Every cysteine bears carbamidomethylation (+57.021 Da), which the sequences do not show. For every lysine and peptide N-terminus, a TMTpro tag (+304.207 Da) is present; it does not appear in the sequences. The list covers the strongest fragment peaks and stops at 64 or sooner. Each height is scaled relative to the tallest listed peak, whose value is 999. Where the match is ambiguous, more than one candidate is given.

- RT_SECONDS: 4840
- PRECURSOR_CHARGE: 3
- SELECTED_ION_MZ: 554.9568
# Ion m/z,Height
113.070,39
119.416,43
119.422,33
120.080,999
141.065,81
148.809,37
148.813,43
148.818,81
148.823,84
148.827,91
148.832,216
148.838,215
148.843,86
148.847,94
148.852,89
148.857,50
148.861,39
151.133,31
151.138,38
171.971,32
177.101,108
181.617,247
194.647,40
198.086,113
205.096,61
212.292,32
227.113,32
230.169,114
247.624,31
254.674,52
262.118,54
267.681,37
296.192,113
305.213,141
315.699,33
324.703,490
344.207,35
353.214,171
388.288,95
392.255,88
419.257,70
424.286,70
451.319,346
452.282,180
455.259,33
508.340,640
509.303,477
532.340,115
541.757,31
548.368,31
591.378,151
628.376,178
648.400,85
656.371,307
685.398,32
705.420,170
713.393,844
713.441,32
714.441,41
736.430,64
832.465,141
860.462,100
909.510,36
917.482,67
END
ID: FGFGFGGT[Phospho]GK - 0.99
Calculated monoisotopic mass: 1661.8464 Da; Matched intensity: 69%; Protein match: ATP-dependent RNA helicase DDX1 (DDX1, Q92499); Position in protein: 163-172; Measured neutral mass: 1661.849 Da
Fragment assignments:
- 120.080: imm. F
- 713.393: b4
- 508.340: y2
- 324.703: y4-H3PO4^2
- 509.303: b2
- 451.319: y1
- 656.371: b3
- 452.282: b1
- 628.376: a3
- 353.214: y5-H3PO4^2
- 705.420: y5-H3PO4
- 591.378: y3-H3PO4
- 305.213: intact tag
- 832.465: a5
- 296.192: y3-H3PO4^2
- 177.101: internal-GF-CO
- 860.462: b5
- 648.400: y4-H3PO4
- 424.286: a1
- 917.482: b6
- 205.096: internal-GF
- 262.118: internal-GFG
- 254.674: y2^2
- 909.510: y7-H3PO4
- 455.259: y7-H3PO4^2
- 685.398: a4

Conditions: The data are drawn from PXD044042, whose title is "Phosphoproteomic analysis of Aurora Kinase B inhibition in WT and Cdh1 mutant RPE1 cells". Taxonomy: Homo sapiens. Sample details: strain: RPE1; material: cells; tmt mix: wild type and Cdh1 mutant, barasertib and untreated. Peptides were produced with trypsin as the protease. Fragmentation was carried out by HCD, with Orbitrap Eclipse as the instrument.